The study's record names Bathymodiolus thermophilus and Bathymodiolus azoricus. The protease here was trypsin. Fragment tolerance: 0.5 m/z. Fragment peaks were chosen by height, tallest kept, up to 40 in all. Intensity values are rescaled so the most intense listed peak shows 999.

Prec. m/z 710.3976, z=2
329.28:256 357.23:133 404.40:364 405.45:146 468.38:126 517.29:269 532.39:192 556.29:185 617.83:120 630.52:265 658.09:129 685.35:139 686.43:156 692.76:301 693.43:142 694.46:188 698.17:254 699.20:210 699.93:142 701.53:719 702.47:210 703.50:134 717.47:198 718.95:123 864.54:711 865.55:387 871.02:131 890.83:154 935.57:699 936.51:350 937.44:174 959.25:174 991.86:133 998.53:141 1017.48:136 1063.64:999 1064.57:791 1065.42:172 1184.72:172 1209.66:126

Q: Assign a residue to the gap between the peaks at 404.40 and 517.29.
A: Observed 112.89, residue mass 113.08, matched to leucine or isoleucine (L/I).

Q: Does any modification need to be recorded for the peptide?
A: No reportable modification.

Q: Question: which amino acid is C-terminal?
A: K = lysine.

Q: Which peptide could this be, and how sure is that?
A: {"GEGIQAFSIISVAK": "99%"}

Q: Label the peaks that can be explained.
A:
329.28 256 a4
357.23 133 b4
404.40 364 y4
405.45 146 ?
468.38 126 y9++
517.29 269 y5
532.39 192 y10++
556.29 185 b6
617.83 120 ?
630.52 265 y6
658.09 129 ?
685.35 139 b7-H2O
686.43 156 ?
692.76 301 ?
693.43 142 ?
694.46 188 ?
698.17 254 ?
699.20 210 ?
699.93 142 ?
701.53 719 parent-H2O++
702.47 210 ?
703.50 134 ?
717.47 198 y7
718.95 123 ?
864.54 711 y8
865.55 387 y8 isotope
871.02 131 ?
890.83 154 ?
935.57 699 y9
936.51 350 y9 isotope
937.44 174 ?
959.25 174 ?
991.86 133 ?
998.53 141 b10-H2O
1017.48 136 ?
1063.64 999 y10
1064.57 791 y10 isotope
1065.42 172 ?
1184.72 172 b12-H2O
1209.66 126 ?

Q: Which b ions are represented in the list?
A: b4 and b6.